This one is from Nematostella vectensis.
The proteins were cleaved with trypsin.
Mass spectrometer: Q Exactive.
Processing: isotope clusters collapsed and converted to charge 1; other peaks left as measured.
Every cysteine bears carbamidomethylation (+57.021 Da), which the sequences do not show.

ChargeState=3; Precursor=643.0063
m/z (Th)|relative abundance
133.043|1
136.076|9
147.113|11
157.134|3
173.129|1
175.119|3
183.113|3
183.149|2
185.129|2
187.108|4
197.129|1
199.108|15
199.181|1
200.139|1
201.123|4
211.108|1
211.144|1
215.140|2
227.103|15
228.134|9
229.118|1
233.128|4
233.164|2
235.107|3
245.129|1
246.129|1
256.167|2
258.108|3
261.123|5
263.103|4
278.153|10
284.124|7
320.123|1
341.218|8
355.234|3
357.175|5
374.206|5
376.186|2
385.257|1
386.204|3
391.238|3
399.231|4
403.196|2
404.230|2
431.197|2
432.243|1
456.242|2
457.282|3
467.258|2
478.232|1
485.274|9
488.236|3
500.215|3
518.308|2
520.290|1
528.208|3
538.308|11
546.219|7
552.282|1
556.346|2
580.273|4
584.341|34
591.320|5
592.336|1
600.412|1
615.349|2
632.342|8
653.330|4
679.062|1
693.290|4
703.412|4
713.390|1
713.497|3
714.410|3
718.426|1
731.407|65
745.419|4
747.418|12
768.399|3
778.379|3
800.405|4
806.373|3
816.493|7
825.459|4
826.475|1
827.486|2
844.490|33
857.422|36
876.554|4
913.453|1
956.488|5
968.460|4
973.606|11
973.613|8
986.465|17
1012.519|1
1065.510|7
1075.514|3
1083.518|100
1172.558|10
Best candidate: KGAEVVFLPEGFDFLMK, 0.99
Mods: none | Calculated mass: 1925.9961 Da | Explained intensity: 70% | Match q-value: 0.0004 | Protein match: CN hydrolase domain-containing protein (NEMVEDRAFT_v1g199437, A7RMU0) | Protein's organism: Nematostella vectensis
Peak assignments: 147.113: y1, 183.149: internal LP-CO, 199.108: internal PE-CO, 201.123: internal EV-CO, 211.108: internal EV-H2O, 211.144: internal LP, 227.103: internal PE, 229.118: internal EV, 235.107: internal FD-CO, 258.108: internal GAE, 261.123: y2-NH3, 263.103: internal FD, 278.153: y2, 284.124: internal PEG, 320.123: internal GFD, 357.175: internal GAEV, 374.206: y3-NH3, 376.186: internal DFL, 386.204: b4, 391.238: y3, 457.282: internal VFLP, 467.258: b5-H2O, 485.274: b5, 538.308: y4, 546.219: internal PEGFD, 556.346: a6, 584.341: b6, 653.330: y5, 693.290: internal PEGFDF, 703.412: a7, 713.390: b7-H2O, 731.407: b7, 800.405: y6, 816.493: a8, 826.475: b8-H2O, 844.490: b8, 857.422: y7, 968.460: y8-H2O, 986.465: y8, 1065.510: y9-H2O, 1083.518: y9